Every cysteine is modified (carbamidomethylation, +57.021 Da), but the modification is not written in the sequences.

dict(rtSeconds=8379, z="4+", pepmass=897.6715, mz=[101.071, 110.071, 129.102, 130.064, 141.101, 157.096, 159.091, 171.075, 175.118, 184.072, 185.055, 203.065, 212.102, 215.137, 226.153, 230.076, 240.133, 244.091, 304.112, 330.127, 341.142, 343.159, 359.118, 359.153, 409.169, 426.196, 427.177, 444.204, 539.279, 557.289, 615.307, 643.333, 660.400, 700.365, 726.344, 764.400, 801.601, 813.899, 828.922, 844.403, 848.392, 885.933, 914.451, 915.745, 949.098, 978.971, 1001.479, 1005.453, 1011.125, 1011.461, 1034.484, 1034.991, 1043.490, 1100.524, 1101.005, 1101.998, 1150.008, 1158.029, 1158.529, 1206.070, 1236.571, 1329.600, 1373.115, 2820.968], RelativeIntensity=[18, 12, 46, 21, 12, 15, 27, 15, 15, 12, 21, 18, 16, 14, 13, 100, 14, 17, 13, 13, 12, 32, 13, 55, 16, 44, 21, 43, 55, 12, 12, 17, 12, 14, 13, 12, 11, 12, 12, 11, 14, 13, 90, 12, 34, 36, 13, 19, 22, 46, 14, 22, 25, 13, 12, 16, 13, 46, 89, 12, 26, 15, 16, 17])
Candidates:
1. DNLTLWTSDAGVDDQEGNEQTVVVKEEQKPNE (99%)
Chemical formula: C150H235N41O61
Theoretical neutral mass: 3586.6547 Da
Error: +0.6 ppm
Cleavages seen: 16 of 31
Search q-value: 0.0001
Neutral mass: 3586.657 Da
Order not shown by the fragments: D1-N2, T7-V12, D14-Q15, T21-V24, K25-E27, Q28-K29, P30-E32
Assignments:
101.071  imm. Q
129.102  int GV-CO
157.096  int GV
159.091  imm. W
185.055  int SD-H2O
203.065  int SD
212.102  int PN
215.137  int LT
226.153  int KP
230.076  b2
244.091  y2-H2O
304.112  int TSD
330.127  int VDD
341.142  y3-H2O
343.159  b3
359.118  int DDQ
359.153  y3
426.196  b4-H2O
427.177  b4-NH3
444.204  b4
539.279  b5-H2O
557.289  b5
615.307  y5
700.365  y12++
726.344  b6-NH3
764.400  y13++
828.922  y14++
885.933  y15++
914.451  y16++
949.098  y26+++
978.971  y17++
1001.479  y8
1011.125  y27+++
1011.461  y27+++ M+1
1034.484  y18-NH3++
1034.991  y18-NH3++ M+1
1100.524  y19++
1158.029  y20++
1158.529  y20++ M+1

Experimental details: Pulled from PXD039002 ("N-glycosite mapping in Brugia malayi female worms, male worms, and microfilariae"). The sample was sourced from Brugia malayi. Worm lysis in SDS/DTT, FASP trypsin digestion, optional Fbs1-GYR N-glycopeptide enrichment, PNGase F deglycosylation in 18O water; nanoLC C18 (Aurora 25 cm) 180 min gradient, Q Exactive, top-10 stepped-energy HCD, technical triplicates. Experimental condition: material: whole worms; time: adult male; treatment: PNGase F deglycosylation in 18O water; extract: total tryptic peptides (no enrichment). Peptides were generated by digestion with trypsin. The instrument was Q Exactive.